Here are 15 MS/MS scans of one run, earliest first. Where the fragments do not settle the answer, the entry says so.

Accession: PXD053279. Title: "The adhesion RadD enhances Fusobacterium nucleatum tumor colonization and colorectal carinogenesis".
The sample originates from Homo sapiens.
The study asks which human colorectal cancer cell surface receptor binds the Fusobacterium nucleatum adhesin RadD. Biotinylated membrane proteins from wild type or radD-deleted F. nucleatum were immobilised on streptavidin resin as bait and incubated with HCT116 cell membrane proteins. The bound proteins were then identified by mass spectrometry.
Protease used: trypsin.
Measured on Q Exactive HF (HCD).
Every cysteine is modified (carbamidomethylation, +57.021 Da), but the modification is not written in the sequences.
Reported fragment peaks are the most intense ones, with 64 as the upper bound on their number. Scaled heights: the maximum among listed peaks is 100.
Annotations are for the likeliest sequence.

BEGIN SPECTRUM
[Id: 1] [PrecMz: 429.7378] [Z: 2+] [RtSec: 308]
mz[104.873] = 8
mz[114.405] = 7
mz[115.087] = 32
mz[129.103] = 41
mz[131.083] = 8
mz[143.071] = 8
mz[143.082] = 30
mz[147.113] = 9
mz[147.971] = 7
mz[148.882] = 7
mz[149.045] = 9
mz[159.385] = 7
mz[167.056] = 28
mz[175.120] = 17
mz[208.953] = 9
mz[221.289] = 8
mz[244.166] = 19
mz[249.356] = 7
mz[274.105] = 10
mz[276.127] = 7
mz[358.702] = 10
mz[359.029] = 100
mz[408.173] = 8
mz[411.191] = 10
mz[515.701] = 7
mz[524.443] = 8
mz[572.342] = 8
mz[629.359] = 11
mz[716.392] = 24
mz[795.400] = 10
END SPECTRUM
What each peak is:
mz,ion
147.113,y1 +K
244.166,y2 +P
572.342,y5 +EAK
629.359,y6 +G
716.392,y7 +S
358.702,y7(2+)
143.082,b2 +AA
129.103,y1-H2O
115.087,a2
274.105,internal SGE
Suggested sequence: AASGEAKPK
Confidence: 90%
Chemical formula: C36H63N11O13 | Theoretical neutral mass: 857.4607 Da | Precursor mass error: +0.4 ppm | Neutral mass: 857.461 Da

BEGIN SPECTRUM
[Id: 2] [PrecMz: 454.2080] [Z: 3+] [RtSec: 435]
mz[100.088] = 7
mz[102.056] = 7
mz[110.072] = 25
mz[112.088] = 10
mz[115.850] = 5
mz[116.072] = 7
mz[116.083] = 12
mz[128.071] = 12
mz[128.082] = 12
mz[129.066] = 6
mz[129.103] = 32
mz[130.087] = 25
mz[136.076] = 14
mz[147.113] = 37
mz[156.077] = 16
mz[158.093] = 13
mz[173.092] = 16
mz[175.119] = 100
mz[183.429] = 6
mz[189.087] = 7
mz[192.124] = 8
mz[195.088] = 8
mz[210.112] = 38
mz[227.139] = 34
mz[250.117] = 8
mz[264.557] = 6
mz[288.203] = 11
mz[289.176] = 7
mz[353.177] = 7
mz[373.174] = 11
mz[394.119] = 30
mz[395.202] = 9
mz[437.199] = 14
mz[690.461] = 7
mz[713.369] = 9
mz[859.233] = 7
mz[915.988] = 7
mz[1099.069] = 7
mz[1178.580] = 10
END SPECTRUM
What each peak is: no ion series assigned
Suggested sequence: no peptide assigned
Neutral mass: 1359.602 Da

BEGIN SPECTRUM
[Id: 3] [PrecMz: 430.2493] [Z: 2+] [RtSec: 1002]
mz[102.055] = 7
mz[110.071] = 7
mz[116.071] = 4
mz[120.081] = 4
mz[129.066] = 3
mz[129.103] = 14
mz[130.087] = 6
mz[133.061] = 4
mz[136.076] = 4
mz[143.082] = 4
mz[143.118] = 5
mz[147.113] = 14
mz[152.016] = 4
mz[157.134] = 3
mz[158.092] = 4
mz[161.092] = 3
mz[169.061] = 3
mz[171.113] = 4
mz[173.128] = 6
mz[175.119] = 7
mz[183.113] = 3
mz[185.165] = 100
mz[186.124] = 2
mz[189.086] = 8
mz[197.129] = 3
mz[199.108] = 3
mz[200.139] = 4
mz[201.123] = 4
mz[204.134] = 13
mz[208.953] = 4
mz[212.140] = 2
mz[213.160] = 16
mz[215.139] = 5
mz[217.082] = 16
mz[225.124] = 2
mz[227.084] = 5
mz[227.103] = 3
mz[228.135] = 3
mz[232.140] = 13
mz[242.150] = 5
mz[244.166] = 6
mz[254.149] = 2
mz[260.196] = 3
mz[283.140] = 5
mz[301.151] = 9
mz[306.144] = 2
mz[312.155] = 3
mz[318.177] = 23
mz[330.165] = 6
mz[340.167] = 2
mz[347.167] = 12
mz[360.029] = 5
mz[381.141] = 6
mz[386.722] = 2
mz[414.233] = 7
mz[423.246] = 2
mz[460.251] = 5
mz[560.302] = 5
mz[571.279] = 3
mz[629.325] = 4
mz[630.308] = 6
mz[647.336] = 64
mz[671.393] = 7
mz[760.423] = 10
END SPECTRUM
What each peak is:
mz,ion
147.113,y1 +K
204.134,y2 +G
318.177,y3 +N
560.302,y5 +EL
647.336,y6 +S
760.423,y7 +I
213.160,b2 +VI
129.103,y1-H2O
130.087,y1-NH3
186.124,y2-H2O
301.151,y3-NH3
414.233,y4-NH3
629.325,y6-H2O
630.308,y6-NH3
185.165,a2
173.128,internal IS-CO
183.113,internal IS-H2O
189.086,internal SE-CO
200.139,internal LN-CO
201.123,internal IS
217.082,internal SE
228.135,internal LN
312.155,internal ISE-H2O
330.165,internal ISE
102.055,imm(E)
Suggested sequence: VISELNGK
Confidence: 95%
Chemical formula: C37H66N10O13 | Theoretical neutral mass: 858.4811 Da | Precursor mass error: +3.4 ppm | Source protein: Large ribosomal subunit protein P2 (RPLP2, P05387) | Location: 42-49 | Neutral mass: 858.484 Da

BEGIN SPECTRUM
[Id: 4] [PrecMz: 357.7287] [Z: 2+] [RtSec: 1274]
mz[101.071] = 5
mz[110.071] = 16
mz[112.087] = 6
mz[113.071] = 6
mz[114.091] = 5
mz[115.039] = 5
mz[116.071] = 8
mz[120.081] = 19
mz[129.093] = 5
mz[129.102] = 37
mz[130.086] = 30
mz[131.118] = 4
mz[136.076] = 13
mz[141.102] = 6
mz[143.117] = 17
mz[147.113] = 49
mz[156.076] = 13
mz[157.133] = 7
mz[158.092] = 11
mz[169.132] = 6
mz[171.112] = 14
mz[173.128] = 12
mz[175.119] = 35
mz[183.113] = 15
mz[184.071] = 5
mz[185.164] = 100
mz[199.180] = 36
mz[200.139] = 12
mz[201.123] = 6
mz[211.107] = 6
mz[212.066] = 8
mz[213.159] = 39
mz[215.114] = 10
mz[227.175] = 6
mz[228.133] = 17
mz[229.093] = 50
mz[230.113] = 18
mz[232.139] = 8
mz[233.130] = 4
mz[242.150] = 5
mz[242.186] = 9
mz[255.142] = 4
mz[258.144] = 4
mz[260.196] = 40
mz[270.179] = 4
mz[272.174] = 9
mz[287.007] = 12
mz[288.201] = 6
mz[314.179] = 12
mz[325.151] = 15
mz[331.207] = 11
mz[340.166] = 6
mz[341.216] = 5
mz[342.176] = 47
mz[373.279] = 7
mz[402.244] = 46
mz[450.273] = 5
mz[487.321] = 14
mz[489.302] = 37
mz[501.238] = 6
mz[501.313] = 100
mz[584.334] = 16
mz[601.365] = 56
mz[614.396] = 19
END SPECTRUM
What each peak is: no ion series assigned
Suggested sequence: none found
Neutral mass: 713.443 Da

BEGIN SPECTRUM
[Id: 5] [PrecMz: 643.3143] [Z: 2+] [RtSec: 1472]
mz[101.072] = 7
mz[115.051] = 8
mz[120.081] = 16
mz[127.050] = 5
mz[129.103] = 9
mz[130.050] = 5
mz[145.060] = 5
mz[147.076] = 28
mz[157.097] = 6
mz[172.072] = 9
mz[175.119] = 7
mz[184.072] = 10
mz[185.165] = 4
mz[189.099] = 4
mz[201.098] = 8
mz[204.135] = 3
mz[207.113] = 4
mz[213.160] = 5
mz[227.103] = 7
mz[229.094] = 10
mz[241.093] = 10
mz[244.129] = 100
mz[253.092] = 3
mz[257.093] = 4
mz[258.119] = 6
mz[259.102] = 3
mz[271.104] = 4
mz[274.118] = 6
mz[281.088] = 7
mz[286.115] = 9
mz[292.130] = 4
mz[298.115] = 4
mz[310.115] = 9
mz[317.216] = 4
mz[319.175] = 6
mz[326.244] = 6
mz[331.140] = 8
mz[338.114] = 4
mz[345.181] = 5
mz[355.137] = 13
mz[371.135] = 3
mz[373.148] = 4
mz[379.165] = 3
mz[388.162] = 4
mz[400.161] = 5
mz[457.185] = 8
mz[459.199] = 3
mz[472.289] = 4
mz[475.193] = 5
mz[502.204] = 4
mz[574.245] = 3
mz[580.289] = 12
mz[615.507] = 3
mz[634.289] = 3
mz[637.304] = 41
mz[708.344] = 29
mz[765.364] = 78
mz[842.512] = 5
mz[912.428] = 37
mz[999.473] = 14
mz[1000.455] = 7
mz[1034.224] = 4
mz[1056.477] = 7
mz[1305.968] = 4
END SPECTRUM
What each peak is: no ion series assigned
Suggested sequence: no reliable match
Neutral mass: 1284.614 Da

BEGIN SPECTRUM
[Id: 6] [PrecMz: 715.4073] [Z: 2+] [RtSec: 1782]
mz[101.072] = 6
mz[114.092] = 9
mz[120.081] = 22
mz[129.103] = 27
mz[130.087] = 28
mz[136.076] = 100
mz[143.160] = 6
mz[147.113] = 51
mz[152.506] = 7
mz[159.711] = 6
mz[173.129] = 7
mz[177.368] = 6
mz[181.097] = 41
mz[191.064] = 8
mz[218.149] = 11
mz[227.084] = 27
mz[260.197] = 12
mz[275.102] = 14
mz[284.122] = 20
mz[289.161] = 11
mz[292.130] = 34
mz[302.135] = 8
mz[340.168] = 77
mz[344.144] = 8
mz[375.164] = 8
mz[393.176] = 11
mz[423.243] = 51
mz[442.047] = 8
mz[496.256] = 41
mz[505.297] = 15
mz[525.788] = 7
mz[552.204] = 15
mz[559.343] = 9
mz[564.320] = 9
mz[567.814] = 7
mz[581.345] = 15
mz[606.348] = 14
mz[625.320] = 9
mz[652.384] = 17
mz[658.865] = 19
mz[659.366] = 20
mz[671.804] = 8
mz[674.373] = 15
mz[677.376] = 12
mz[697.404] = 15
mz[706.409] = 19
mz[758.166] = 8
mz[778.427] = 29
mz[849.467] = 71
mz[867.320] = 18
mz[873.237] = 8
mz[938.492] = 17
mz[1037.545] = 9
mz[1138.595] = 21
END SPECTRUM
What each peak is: no ion series assigned
Suggested sequence: no confident match
Neutral mass: 1428.800 Da

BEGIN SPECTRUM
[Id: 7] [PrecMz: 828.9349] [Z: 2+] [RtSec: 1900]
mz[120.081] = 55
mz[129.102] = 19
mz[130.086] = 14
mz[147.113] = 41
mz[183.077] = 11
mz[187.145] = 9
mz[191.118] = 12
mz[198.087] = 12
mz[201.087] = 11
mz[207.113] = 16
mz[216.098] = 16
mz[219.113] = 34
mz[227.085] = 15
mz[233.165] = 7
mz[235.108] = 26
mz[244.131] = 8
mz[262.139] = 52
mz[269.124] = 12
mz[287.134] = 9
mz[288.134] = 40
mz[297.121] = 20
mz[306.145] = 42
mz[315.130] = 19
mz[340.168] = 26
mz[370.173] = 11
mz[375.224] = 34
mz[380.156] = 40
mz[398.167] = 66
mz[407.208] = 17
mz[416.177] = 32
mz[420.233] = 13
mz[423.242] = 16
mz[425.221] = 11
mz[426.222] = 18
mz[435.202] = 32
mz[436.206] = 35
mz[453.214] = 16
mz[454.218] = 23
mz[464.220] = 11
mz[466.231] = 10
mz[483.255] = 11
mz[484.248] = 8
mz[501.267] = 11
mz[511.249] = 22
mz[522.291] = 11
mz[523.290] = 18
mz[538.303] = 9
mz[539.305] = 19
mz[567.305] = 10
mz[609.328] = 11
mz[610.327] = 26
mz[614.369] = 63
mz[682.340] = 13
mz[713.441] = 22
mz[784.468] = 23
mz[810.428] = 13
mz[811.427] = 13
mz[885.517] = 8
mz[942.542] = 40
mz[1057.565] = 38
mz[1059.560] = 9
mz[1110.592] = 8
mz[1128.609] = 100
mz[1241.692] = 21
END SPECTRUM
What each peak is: no ion series assigned
Suggested sequence: unidentified
Neutral mass: 1655.855 Da

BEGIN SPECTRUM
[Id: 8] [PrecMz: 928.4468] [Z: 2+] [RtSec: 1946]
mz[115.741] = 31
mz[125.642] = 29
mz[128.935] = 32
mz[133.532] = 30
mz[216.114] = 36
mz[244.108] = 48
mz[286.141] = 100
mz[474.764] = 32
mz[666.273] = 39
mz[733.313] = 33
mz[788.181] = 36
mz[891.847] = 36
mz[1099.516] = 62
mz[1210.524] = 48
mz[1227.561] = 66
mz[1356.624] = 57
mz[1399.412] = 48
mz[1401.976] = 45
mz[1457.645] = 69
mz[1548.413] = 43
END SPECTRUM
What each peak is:
mz,ion
1099.516,y9
1227.561,y10 +Q
1356.624,y11 +E
1457.645,y12 +T
286.141,b3 +VAD
Suggested sequence: VADLTEQYNEQYGAVR
Confidence: 90%
Chemical formula: C80H122N22O29 | Theoretical neutral mass: 1854.8748 Da | Precursor mass error: +2.3 ppm | Source protein: RNA-binding protein 4 (RBM4, Q9BWF3) | Location: 183-198 | Neutral mass: 1854.879 Da

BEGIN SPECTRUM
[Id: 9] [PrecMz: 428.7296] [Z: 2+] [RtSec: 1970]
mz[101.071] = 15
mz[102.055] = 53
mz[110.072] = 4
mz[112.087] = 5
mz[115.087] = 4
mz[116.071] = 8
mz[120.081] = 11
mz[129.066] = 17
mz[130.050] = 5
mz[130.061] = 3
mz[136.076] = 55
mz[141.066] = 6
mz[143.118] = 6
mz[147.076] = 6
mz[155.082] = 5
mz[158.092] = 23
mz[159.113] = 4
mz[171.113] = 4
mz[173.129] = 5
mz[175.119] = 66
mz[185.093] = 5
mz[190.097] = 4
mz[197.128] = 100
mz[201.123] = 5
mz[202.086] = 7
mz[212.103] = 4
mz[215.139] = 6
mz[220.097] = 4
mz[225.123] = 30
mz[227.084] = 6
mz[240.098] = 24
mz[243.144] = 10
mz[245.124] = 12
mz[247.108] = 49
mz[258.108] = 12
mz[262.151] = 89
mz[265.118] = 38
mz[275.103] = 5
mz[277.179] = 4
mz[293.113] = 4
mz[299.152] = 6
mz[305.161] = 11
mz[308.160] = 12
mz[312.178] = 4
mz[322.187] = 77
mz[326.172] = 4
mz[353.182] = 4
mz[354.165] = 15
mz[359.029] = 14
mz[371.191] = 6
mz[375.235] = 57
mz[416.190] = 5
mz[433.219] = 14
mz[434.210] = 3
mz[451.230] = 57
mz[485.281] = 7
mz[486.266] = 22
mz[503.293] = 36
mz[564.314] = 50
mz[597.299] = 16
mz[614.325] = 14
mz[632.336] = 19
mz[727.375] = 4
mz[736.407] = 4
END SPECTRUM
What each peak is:
mz,ion
175.119,y1 +R
375.235,y3 +SI
503.293,y4 +Q
632.336,y5 +E
225.123,b2 +[-17.0265]-QL
354.165,b3 +E
158.092,y1-NH3
485.281,y4-H2O
486.266,y4-NH3
243.144,y4-H2O(2+)
614.325,y5-H2O
308.160,y5-NH3(2+)
197.128,a2
326.172,a3
353.182,internal LEQ-H2O
371.191,internal LEQ
101.071,imm(Q)
102.055,imm(E)
112.087,imm(R-NH3)
Suggested sequence: [-17.0265]-QLEQSIR
Confidence: 30%
Competing matches: [-17.0265]-QLEQSLR (30%)
Leucine and isoleucine cannot be told apart here.
Neutral mass: 855.445 Da

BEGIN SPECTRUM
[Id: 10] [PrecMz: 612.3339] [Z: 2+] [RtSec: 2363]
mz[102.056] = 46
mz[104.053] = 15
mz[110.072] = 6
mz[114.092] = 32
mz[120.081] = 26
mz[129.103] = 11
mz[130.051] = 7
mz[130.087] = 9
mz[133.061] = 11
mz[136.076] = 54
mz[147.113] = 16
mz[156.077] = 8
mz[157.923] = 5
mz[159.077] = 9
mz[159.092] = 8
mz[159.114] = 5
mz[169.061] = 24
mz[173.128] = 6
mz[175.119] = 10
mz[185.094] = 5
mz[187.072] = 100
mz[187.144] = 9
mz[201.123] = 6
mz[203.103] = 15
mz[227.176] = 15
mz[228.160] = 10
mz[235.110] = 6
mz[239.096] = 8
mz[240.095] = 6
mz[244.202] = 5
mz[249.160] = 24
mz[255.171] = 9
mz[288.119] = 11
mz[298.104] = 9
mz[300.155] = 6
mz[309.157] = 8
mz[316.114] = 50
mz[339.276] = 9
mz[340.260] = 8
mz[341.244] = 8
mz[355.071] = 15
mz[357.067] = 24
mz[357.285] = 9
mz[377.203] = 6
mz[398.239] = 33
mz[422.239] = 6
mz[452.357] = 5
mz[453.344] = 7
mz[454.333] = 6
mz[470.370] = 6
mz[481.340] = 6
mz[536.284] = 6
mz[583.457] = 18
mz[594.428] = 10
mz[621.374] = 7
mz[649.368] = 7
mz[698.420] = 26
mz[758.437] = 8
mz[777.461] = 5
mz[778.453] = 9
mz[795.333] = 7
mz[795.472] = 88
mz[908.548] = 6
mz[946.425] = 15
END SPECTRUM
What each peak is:
mz,ion
147.113,y1 +K
698.420,y6
795.472,y7 +P
398.239,y7(2+)
908.548,y8 +L
130.051,b1 +[+42.0106]-S
187.072,b2 +G
316.114,b3 +E
129.103,y1-H2O
130.087,y1-NH3
778.453,y7-NH3
169.061,b2-H2O
298.104,b3-H2O
102.056,a1
159.077,a2
288.119,a3
300.155,internal GEL
309.157,internal PPN
422.239,internal LPPN
536.284,internal PPNIN
649.368,internal PPNINI
Suggested sequence: [+42.0106]-SGELPPNINIK
Confidence: 80%
Neutral mass: 1222.653 Da

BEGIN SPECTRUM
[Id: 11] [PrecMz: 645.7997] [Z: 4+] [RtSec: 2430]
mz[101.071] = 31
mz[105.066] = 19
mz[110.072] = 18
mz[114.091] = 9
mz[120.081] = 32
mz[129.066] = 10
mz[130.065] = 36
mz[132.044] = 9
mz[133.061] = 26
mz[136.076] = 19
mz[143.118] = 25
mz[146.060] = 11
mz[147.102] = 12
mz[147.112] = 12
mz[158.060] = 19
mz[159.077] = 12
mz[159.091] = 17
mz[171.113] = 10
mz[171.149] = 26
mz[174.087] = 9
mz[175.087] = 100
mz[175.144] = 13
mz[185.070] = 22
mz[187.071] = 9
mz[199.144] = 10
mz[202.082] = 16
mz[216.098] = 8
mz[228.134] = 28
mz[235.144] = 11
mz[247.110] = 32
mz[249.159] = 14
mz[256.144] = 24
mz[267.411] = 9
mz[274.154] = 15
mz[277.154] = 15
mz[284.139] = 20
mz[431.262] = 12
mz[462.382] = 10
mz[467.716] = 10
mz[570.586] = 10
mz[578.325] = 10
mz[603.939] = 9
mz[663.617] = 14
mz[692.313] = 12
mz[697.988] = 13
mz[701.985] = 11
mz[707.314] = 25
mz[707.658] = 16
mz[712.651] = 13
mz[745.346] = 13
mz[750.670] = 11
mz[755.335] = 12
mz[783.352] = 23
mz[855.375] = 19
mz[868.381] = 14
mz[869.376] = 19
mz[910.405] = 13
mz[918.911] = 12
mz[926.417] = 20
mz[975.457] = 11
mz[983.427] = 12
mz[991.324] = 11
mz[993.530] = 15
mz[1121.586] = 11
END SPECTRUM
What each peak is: no ion series assigned
Suggested sequence: no confident match
Neutral mass: 2579.170 Da

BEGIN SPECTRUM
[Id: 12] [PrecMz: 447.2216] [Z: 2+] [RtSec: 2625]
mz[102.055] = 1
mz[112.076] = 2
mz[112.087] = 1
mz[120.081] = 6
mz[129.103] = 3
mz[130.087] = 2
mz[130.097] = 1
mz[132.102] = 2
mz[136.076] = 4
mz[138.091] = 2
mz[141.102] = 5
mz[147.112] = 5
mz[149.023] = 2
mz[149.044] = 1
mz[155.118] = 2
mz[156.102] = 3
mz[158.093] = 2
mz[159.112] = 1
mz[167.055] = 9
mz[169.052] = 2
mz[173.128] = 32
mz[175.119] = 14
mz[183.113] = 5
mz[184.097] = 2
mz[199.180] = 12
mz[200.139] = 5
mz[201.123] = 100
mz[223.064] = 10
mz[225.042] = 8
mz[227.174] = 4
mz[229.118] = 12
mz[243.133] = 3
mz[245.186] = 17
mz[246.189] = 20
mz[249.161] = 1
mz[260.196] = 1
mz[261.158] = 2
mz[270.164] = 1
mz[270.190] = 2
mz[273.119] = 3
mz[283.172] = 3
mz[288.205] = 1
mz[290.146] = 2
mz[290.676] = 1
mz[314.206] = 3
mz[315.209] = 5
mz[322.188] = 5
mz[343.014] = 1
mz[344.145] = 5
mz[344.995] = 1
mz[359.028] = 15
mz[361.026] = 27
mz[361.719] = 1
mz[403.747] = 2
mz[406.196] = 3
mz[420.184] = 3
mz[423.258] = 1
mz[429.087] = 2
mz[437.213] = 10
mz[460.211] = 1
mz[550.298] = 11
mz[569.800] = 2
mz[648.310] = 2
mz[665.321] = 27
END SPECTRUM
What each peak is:
mz,ion
175.119,y1 +R
290.146,y2 +D
437.213,y3 +F
550.298,y4 +I
665.321,y5 +D
229.118,b2 +DL
344.145,b3 +D
158.093,y1-NH3
273.119,y2-NH3
420.184,y3-NH3
201.123,a2
261.158,internal IF
112.087,imm(R-NH3)
120.081,imm(F)
Suggested sequence: DLDIFDR
Confidence: 75%
Neutral mass: 892.429 Da

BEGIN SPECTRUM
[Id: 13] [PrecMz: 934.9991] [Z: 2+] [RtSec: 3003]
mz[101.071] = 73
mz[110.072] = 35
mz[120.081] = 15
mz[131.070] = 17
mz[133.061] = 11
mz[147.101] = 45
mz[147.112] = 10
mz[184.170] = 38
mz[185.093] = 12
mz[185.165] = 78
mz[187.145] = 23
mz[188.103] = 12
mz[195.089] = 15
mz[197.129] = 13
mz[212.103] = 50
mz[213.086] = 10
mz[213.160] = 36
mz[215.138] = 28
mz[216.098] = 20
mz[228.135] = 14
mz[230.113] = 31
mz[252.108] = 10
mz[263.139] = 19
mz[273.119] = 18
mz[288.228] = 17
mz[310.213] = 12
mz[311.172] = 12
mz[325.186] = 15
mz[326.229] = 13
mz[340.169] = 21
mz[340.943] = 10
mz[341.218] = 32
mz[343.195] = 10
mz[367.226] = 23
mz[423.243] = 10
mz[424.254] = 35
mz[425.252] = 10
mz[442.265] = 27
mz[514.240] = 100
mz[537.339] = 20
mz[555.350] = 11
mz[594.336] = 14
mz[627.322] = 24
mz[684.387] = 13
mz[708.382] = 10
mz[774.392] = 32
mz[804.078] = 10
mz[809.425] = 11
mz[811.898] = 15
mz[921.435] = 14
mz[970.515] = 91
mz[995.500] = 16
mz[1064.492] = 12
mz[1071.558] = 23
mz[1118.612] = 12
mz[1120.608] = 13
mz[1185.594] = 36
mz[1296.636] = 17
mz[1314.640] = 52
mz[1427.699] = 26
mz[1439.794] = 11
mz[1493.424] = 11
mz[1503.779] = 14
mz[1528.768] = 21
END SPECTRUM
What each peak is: no ion series assigned
Suggested sequence: none found
Neutral mass: 1867.984 Da

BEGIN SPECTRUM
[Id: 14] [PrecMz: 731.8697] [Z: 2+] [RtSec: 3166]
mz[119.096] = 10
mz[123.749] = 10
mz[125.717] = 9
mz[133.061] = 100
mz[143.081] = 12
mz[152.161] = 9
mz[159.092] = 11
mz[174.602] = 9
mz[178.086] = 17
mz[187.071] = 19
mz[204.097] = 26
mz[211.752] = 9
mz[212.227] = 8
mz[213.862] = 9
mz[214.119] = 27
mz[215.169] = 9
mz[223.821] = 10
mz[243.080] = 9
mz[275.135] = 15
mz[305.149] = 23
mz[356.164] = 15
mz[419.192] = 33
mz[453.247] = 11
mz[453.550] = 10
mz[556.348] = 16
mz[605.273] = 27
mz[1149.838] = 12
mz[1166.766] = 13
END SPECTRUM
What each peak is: no ion series assigned
Suggested sequence: no confident match
Neutral mass: 1461.725 Da

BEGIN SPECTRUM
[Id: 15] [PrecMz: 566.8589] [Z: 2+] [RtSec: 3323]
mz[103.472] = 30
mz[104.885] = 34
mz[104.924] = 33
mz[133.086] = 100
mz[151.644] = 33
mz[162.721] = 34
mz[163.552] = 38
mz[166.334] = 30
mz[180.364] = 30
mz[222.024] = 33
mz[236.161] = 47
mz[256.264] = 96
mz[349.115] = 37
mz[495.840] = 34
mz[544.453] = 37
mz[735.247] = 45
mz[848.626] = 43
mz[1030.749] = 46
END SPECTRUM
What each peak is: no ion series assigned
Suggested sequence: unknown
Neutral mass: 1131.703 Da